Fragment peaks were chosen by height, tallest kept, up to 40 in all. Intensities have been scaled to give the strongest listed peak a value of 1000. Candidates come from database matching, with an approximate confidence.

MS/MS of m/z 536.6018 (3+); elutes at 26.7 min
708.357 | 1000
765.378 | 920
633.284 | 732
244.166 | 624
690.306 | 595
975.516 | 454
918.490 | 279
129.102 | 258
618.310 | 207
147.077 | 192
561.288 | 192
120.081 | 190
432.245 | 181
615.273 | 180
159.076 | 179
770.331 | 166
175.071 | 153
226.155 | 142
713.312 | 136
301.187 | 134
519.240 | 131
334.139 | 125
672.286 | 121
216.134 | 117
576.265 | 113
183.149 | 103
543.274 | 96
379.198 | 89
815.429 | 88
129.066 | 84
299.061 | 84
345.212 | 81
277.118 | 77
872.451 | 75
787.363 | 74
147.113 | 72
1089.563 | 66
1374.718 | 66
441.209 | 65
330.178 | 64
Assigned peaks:
* 120.081 = immonium F
* 129.102 = y1-H2O
* 147.077 = a2
* 147.113 = y1
* 175.071 = b2
* 216.134 = internal-SK
* 226.155 = y2-H2O
* 244.166 = y2
* 277.118 = internal-FE
* 330.178 = internal-SKN
* 345.212 = y3
* 432.245 = y4
* 543.274 = y5-H2O
* 561.288 = y5
* 576.265 = b5
* 690.306 = b6
* 708.357 = y6
* 770.331 = b7-NH3
* 787.363 = b7
* 918.490 = y8
Call: SSE[+57.0215]SKNPLFESTPK
Certainty: long shot
Lower-ranked matches: SSESKNPLFE[+57.0215]STPK [long shot]; SSESK[+57.0215]NPLFESTPK [long shot]
Positional isomers that this scan does not fully resolve.

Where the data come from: The biological material was derived from Candida albicans. The digestion used trypsin. Instrument for these spectra: Q Exactive.